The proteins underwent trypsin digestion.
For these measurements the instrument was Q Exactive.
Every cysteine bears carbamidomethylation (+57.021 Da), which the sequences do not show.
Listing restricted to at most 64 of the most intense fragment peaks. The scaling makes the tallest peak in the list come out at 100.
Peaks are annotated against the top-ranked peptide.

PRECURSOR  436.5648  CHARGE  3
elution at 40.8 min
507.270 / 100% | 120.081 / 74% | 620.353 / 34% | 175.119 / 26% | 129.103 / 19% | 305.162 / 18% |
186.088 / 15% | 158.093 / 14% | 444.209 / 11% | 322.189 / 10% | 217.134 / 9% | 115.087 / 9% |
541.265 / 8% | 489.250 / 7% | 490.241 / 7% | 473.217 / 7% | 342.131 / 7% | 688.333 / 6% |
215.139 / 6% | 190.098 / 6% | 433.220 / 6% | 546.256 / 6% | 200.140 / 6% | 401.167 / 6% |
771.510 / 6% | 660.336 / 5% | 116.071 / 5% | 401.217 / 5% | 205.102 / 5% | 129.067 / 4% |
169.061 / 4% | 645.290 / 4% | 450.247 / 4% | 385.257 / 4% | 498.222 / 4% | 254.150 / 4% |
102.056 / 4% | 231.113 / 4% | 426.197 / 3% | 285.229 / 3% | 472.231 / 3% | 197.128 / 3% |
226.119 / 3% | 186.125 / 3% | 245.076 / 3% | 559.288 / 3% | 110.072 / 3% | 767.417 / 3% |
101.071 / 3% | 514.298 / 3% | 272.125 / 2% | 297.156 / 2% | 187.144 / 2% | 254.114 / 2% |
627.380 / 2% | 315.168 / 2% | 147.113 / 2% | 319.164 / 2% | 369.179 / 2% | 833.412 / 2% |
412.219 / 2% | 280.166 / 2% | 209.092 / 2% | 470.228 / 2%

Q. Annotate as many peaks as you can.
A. 175.119 = y1 +R, 322.189 = y2 +F, 450.247 = y3 +Q, 507.270 = y4 +G, 620.353 = y5 +I, 767.417 = y6 +F, 200.140 = b2 +AK, 315.168 = b3 +D, 444.209 = b4 +E, 541.265 = b5 +P, 688.333 = b6 +F, 401.217 = b7^2+ +I, 158.093 = y1-17, 305.162 = y2-17, 433.220 = y3-17, 490.241 = y4-17, 297.156 = b3-18, 426.197 = b4-18, 660.336 = a6, 186.088 = internal GQ, 245.076 = internal DE, 342.131 = internal DEP, 470.228 = internal KDEP, 101.071 = Imm-Q, 102.056 = Imm-E, 120.081 = Imm-F

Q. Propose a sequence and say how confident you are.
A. AKDEPFIGQFR
Probability correct: 99%